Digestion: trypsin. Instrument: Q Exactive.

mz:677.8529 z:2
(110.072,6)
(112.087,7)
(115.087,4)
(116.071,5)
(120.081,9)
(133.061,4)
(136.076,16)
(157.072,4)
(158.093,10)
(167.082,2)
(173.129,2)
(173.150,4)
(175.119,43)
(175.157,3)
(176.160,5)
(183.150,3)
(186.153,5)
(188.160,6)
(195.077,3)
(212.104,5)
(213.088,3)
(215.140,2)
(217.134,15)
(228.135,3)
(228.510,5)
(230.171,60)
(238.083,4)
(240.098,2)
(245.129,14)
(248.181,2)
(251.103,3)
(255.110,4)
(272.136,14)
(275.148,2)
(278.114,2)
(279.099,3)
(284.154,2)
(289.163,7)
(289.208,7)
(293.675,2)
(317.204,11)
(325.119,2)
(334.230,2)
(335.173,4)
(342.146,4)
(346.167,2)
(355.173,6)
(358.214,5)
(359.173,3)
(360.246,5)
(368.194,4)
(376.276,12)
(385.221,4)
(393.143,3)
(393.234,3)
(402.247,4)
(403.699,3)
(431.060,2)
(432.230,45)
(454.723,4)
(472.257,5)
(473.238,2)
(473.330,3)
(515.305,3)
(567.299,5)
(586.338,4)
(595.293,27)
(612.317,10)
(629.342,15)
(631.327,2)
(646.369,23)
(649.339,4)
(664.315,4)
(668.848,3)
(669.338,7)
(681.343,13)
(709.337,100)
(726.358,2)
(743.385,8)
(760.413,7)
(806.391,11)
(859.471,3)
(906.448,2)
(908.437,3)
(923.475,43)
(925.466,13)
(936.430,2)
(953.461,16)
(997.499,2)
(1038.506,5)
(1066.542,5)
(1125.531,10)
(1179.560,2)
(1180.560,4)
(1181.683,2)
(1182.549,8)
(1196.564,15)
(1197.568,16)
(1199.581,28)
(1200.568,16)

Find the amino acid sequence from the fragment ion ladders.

At charge 2+, a precursor m/z of 677.8529 gives a neutral mass of 1353.691 Da.

y fragments, read from the C-terminus, starting with one water and one proton (19.018):
y1 175.119: +156.101 = R
y2 289.163: +114.044 = N
y3 402.247: +113.084 = L/I
y5 646.369: +244.122 = possibly F + P, or L/I + M
y6 760.413: +114.044 = N
y7 923.475: +163.062 = Y
y8 1038.506: +115.031 = D
Remainder from the last y ion to MH+: 316.19 = S with the terminal +229.16

From a start of one proton (1.007), the b ions read from the N-terminal end:
b1 317.204: +316.197 = S with the terminal +229.16
b2 432.230: +115.026 = D
b3 595.293: +163.063 = Y
b4 709.337: +114.044 = N
b5 806.391: +97.054 = P
b6 953.461: +147.070 = F
b7 1066.542: +113.081 = L/I
Step from the last b ion to MH+ less water: 270.15 = possibly N + R

The peptide comes out as [TMT6plex]-SDYNPFLNR, calculated mass 1353.688 Da. Note that the steps do not separate L from I.

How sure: 99%
Fragment matches: {"b4": 709.337, "cleaved tag": 230.171, "b2": 432.230, "y7": 923.475, "y1": 175.119, "b3": 595.293, "y5": 646.369, "b6": 953.461, "Y immonium": 136.076, "y5-NH3": 629.342, "internal PF-CO": 217.134, "internal PF": 245.129, "y2-NH3": 272.136, "a6": 925.466, "a4": 681.343, "b1": 317.204, "b5": 806.391, "y1-NH3": 158.093, "F immonium": 120.081, "y6-NH3": 743.385, "y2": 289.163, "prec-NH3++": 669.338, "R-NH3 immonium": 112.087, "y6": 760.413, "a1": 289.208, "internal PFL": 358.214, "b7": 1066.542, "a3": 567.299, "y8": 1038.506, "internal NPFL": 472.257, "internal NP": 212.104, "y3-NH3": 385.221, "y3": 402.247, "internal LN": 228.135, "prec-H2O++": 668.848, "internal DY": 279.099, "internal NPF": 359.173, "internal DY-CO": 251.103, "internal DYN": 393.143, "y7-NH3": 906.448, "b6-NH3": 936.430, "internal YN": 278.114}